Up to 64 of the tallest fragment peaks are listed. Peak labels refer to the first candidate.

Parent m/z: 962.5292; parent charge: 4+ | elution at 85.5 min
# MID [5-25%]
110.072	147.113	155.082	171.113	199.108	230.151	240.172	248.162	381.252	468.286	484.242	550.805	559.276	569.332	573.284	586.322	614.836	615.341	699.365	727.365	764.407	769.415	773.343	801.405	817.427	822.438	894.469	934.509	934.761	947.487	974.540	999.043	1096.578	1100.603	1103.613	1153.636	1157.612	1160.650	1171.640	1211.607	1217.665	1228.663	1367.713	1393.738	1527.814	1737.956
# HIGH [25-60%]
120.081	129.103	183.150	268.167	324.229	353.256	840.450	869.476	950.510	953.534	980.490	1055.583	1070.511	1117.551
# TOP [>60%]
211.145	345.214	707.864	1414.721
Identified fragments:
imm. H	110.072
imm. F	120.081
y1-18	129.103
y1	147.113
int PG	155.082
int GI	171.113
a2	183.150
int PT	199.108
b2	211.145
y2-18	230.151
a3	240.172
y2	248.162
b3	268.167
int IPI	324.229
y3	345.214
a4	353.256
b4	381.252
b5	468.286
int PGISE	484.242
y10(2+)	559.276
y13(2+)	707.864
y14(2+)	764.407
b8	769.415
y8	817.427
b9-18	822.438
b9	840.450
y16(2+)	869.476
b19(2+)	950.510
b10	953.534
y18(2+)	974.540
y9	980.490
b20(2+)	999.043
b21(2+)	1055.583
b11	1100.603
y10	1117.551
y21(2+)	1153.636
b23(2+)	1160.650
b12	1171.640
b13	1228.663
y13	1414.721
y14	1527.814
y16	1737.956
Call: LPGISETAAIFAGVDVTKEPIPIIPTVHYNMGGIPTK
Confidence: fairly high, 95%
Modified residues: none; Monoisotopic mass: 3846.0641 Da; Share of listed intensity explained: 81%; Neutral mass: 3846.088 Da; Order taken from the database: L1-P2, E6-A8, V14-V16, T17-E19, P22-I23, P25-V27, N30-I34

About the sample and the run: The material is from Saccharomyces cerevisiae. Sample details: material: mitochondria; genotype: wild type; method: Orbitrap Exploris 480, DDA positive mode. Proteins were digested with trypsin. Fragmentation: HCD.